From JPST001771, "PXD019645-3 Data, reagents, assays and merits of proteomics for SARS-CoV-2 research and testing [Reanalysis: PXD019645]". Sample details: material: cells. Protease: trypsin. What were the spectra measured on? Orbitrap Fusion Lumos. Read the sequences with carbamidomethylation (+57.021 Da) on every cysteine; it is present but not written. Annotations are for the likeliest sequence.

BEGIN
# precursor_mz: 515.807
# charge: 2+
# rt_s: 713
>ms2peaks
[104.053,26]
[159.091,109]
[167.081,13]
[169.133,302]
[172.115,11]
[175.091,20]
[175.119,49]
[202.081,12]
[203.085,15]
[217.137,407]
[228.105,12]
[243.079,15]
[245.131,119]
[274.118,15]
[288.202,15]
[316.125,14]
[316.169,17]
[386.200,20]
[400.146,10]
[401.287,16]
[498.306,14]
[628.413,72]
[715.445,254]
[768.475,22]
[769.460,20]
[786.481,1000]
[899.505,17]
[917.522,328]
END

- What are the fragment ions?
  - 175.12: y1
- 288.20: y2
- 401.29: y3
- 628.41: y5
- 715.45: y6
- 786.48: y7
- 917.52: y8
- 245.13: b2
- 316.17: b3
- 498.31: y4-NH3
- 768.48: y7-H2O
- 769.46: y7-NH3
- 899.51: y8-H2O
- 217.14: a2
- 175.09: MA-CO internal
- 203.09: MA internal
- 386.20: ASLN internal
- 104.05: M immonium

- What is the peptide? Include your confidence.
  IMASLNLLR
Reliability: 0.99

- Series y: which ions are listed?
  y1, y2, y3, y5, y6, y7 and y8.

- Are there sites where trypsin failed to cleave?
  No missed cleavages.